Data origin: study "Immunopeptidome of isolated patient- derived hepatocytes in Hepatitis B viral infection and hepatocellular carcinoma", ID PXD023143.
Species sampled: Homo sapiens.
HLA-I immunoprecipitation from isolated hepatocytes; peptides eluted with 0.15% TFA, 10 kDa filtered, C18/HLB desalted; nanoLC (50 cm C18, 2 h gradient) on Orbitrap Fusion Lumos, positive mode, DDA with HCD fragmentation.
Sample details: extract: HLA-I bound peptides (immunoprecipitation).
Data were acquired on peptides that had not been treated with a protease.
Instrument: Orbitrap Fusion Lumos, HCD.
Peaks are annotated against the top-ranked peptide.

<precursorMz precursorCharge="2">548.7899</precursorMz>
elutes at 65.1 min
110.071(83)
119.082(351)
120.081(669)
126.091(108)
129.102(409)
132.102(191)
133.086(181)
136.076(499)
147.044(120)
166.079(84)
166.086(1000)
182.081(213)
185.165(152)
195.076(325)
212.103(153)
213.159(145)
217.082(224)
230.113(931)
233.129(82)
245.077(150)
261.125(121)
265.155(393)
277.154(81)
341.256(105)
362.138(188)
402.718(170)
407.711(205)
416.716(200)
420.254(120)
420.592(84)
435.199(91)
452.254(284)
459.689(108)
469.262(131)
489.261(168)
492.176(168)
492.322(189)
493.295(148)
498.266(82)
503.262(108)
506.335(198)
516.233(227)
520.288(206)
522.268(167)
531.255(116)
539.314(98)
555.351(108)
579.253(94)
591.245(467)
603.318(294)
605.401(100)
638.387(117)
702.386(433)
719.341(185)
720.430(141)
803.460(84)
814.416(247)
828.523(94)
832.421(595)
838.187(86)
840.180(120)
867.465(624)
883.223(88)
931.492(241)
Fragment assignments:
166.086: y_1 +F
265.155: y_2 +V
506.335: y_4 +KL
605.401: y_5 +V
720.430: y_6 +D
867.465: y_7 +M(ox)
498.266: y_8^2 +Q
230.113: b_2 +TQ
492.176: b_4 +M(ox)D
591.245: b_5 +V
719.341: b_6 +K
832.421: b_7 +L
416.716: b_7^2
931.492: b_8 +V
489.261: y_8-H2O^2
212.103: b_2-H2O
814.416: b_7-H2O
407.711: b_7-H2O^2
185.165: int LV-CO
213.159: int LV
341.256: int VKL
362.138: int M(ox)DV
120.081: imm. F
Best match: TQM(ox)DVKLVF (confidence 99%)
Matched intensity: 51%
Backbone bonds with an ion: 8 of 8
Protein: Flap endonuclease GEN homolog 1 (GEN1, Q17RS7)
Location: 64-72
Species: Homo sapiens